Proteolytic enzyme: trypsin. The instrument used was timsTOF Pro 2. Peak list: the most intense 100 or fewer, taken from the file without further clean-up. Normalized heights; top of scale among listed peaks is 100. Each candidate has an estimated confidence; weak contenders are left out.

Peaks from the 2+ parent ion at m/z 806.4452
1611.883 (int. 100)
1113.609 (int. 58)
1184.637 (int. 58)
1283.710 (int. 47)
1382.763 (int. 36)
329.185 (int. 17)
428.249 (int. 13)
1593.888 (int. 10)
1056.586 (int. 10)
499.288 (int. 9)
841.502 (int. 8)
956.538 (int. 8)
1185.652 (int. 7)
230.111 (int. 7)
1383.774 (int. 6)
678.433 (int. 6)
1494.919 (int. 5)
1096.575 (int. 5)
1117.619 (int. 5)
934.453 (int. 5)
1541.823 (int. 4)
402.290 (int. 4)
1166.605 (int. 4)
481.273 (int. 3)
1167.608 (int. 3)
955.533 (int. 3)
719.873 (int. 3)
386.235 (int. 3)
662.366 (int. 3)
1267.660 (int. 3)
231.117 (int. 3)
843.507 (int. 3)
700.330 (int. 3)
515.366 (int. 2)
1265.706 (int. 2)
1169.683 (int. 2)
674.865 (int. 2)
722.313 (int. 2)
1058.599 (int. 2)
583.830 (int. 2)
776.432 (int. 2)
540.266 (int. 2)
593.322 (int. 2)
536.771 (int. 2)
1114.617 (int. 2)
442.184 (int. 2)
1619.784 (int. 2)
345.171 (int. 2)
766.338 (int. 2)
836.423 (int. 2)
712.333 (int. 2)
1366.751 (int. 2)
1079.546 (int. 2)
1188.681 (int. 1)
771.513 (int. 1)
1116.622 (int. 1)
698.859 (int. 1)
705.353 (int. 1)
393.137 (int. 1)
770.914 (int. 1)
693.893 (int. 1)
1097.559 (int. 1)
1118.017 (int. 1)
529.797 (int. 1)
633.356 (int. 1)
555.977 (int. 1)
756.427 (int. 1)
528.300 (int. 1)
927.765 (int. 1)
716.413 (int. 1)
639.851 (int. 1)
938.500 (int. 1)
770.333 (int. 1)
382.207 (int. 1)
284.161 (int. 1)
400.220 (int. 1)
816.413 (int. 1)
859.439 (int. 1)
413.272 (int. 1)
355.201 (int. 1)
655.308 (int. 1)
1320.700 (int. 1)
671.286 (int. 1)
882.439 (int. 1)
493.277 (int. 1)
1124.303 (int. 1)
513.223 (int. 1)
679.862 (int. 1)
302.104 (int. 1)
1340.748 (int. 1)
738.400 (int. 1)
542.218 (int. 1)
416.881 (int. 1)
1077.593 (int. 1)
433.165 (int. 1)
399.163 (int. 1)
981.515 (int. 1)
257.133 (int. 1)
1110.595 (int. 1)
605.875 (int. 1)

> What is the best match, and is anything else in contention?
TQVVAGTNYYIKVR
ID confidence: 99%

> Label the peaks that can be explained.
402.290 y(3), 515.366 y(4), 678.433 y(5), 841.502 y(6), 955.533 y(7), 1056.586 y(8), 1113.609 y(9), 1184.637 y(10), 1283.710 y(11), 1382.763 y(12), 230.111 b(2), 329.185 b(3), 428.249 b(4), 499.288 b(5), 934.453 b(9), 938.500 y(7)-NH3, 1096.575 y(9)-NH3, 583.830 y(10)-H2O²⁺, 1265.706 y(11)-H2O, 633.356 y(11)-H2O²⁺, 481.273 b(5)-H2O, 1320.700 b(12)-H2O, 1611.883 precursor, 231.117 b(2) isotope, 1114.617 y(9) isotope, 1383.774 y(12) isotope

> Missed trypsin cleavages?
1, namely after K12.

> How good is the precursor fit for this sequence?
m/z calculated: 806.4463. Resulting error: -1.4 ppm.

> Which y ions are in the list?
y3, y4, y5, y6, y7, y8, y9, y10, y11 and y12.